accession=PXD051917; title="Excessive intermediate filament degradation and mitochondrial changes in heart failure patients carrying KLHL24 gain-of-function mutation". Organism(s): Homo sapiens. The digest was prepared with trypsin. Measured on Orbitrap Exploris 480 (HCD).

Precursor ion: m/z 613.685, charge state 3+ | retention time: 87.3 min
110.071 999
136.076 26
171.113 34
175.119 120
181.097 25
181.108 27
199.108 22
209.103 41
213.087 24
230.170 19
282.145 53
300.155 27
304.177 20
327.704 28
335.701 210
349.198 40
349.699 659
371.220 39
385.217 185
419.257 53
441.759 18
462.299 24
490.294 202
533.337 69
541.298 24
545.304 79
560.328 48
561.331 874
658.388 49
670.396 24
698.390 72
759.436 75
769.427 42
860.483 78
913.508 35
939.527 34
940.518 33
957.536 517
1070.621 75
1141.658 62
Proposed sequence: [TMTpro]-NAAHALPTTLGALER
Conf.: 0.99
Modifications: a TMTpro tag on the N-terminus | Chemical formula: C74[13C]7H136N22[15N]2O24 | Calculated monoisotopic mass: 1838.0335 Da | Intensity explained: 91% | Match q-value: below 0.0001 | From protein: Procollagen galactosyltransferase 1 (COLGALT1, Q8NBJ5) | Location: 62-76 | Observed mass: 1838.033 Da | Order taken from the database: G11-E14
Explained peaks: Imm-H 110.071, b3 561.331, b4++ 349.699, y9 957.536, b2 490.294, b5++ 385.217, y1 175.119, y5 545.304, y8 860.483, y10 1070.621, y7 759.436, b4 698.390, a3 533.337, y11 1141.658, b1 419.257, internal PTT-H2O 282.145, y6 658.388, b5 769.427, internal AH 209.103, y7-H2O++ 371.220, y9-H2O 939.527, internal LG 171.113, y9-NH3 940.518, internal AH-CO 181.108, internal PTT 300.155, internal PT-H2O 181.097, a2 462.299, internal PTTLGA 541.298, a4 670.396, internal PT 199.108, b6++ 441.759